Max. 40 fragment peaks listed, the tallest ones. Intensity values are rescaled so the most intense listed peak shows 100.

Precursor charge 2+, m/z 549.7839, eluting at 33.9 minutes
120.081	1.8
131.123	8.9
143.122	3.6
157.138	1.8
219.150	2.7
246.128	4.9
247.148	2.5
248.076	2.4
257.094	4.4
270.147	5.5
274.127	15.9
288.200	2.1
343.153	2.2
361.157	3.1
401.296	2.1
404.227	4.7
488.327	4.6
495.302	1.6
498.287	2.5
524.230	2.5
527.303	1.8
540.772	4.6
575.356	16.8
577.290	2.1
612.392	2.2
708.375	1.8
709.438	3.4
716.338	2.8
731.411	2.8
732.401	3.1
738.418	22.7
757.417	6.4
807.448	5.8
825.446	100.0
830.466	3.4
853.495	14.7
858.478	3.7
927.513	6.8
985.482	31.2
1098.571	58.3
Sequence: LC(cam)SYSSIIR
Confidence: almost certain
Alternatives: none
PTMs: carbamidomethylation on C2; Calculated mass: 1097.5539 Da; Matched intensity: 75%; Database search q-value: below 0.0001; Neutral mass: 1097.553 Da; Order not fixed by the main ion series: I8-R9
Peaks accounted for:
- 288.20: y2
- 401.30: y3
- 488.33: y4
- 575.36: y5
- 738.42: y6
- 825.45: y7
- 985.48: y8
- 274.13: b2
- 361.16: b3
- 524.23: b4
- 807.45: y7-18
- 404.23: y7-18^2+
- 246.13: a2
- 540.77: prec-18^2+
- 1098.57: prec

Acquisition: Proteins were digested with trypsin.